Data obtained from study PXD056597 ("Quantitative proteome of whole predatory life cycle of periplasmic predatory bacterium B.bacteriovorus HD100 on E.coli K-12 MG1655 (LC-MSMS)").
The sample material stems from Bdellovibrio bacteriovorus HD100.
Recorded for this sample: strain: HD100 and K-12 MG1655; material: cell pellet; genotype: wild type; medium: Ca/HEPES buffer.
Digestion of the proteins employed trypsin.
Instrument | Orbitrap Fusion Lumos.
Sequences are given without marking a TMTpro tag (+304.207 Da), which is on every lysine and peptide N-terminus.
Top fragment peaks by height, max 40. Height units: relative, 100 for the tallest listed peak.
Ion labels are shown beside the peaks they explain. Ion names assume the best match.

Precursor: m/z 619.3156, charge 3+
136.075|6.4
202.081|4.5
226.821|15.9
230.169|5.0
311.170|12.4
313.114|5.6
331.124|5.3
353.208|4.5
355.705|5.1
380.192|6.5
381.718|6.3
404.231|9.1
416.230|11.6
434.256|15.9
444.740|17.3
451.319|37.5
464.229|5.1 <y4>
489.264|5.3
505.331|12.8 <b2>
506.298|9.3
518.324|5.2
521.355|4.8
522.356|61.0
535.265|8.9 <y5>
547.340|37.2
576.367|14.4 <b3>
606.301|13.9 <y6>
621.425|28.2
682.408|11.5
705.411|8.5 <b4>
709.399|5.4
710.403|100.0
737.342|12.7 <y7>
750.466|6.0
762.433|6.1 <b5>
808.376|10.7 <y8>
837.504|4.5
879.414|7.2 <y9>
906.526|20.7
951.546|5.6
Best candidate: TVAEGSGAAAMAAAMSR (0.99)
Molecular formula: C69[13C]7H131N21[15N]2O26S2; Calculated monoisotopic mass: 1854.9253 Da; Precursor error: -0.2 ppm; Backbone bonds with an ion: 10 of 16; Source protein: Threonine ammonia-lyase (ilvA, Q6MP14); Location: 274-290; Precursor neutral mass: 1854.925 Da; Order not shown by the fragments: T1-V2, S6-A8, A14-R17
Another precursor seems to contribute: ELYPVNSEVAK, 3+, precursor 619.69. Ions: y1 451.32, y2 522.36, b2 547.34, y3 621.43, b3 710.40, y4 750.47, y5 837.50, b5 906.53, y6 951.55